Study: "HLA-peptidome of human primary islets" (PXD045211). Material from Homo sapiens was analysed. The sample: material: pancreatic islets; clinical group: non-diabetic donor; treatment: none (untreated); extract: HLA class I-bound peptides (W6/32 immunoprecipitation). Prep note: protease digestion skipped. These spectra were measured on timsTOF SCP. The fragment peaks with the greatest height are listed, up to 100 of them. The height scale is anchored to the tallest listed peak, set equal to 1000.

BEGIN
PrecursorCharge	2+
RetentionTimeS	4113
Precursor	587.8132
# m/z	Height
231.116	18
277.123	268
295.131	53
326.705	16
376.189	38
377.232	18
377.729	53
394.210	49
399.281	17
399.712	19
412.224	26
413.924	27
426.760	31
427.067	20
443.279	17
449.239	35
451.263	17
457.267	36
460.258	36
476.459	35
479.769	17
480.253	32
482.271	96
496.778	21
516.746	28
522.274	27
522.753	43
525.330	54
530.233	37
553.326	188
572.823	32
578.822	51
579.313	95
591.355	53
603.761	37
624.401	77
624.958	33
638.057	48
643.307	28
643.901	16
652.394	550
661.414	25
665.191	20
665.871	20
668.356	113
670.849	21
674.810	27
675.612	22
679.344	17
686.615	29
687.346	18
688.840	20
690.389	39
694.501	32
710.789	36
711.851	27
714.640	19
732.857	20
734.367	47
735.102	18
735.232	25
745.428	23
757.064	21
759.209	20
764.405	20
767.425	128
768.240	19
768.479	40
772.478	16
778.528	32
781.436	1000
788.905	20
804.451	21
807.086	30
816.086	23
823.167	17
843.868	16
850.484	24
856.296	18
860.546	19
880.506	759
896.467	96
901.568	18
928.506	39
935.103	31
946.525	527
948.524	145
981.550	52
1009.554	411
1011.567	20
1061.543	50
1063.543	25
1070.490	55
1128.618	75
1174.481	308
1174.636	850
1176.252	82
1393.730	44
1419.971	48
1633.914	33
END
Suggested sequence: IDPRWLVEF
ID confidence: 99%
Not ruled out: none
Modifications: none
Elemental formula: C57H83N13O14
Monoisotopic mass: 1173.6182 Da
Precursor error: -5.4 ppm
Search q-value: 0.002
Source protein: ATP-dependent RNA helicase DHX8 (DHX8, Q14562)
Residues: 1168-1176
Organism: Homo sapiens
Measured neutral mass: 1173.612 Da
Residues whose order the peaks leave open: P3-R4
Fragment ions:
- b6, 781.436
- prec, 1174.636
- b7, 880.506
- PRWLV internal, 652.394
- y7, 946.525
- b8, 1009.554
- y2-H2O, 277.123
- PRWL internal, 553.326
- b5, 668.356
- b4, 482.271
- prec-NH3++, 579.313
- y2, 295.131
- a8, 981.550
- prec-H2O++, 578.822
- y8, 1061.543
- y3, 394.210
- y8-NH3++, 522.753
- y7-H2O, 928.506
- y3-H2O, 376.189
- y8-H2O++, 522.274
- b8-NH3++, 496.778
- b6-NH3, 764.405